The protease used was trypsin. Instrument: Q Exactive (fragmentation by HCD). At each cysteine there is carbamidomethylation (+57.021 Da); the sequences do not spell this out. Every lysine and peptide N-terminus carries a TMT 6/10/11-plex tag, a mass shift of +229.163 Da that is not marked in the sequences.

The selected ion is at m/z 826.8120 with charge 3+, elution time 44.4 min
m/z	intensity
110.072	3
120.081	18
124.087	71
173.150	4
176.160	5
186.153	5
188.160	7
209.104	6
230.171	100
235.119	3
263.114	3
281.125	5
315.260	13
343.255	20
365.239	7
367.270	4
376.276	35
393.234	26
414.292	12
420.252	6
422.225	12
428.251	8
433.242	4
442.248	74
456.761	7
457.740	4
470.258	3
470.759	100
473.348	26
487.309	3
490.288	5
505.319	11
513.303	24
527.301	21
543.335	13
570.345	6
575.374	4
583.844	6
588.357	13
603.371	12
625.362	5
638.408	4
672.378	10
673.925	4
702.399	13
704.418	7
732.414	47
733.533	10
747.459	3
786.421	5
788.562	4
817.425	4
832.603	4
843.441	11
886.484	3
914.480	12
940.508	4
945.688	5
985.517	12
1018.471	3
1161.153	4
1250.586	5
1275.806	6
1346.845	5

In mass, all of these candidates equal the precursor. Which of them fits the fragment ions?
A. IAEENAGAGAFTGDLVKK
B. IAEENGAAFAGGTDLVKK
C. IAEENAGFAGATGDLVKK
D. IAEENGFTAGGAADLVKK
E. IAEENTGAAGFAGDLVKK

(B)

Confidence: very strong, 99%
Peak labels: whole tag (230.171), y1+ (376.276), y4++ (473.348), b1+ (343.255), F immonium (120.081), a1+ (315.260), b3+ (543.335), b8+ (985.517), b2+ (414.292), b7+ (914.480), b6+ (843.441), y2+ (733.533), b4+ (672.378), y8+ (1275.806), y4+ (945.688), b5+ (786.421), y9+ (1346.845), y3+ (832.603), y9++ (673.925), y8++ (638.408), y2++ (367.270), a7+ (886.484), y10++ (747.459)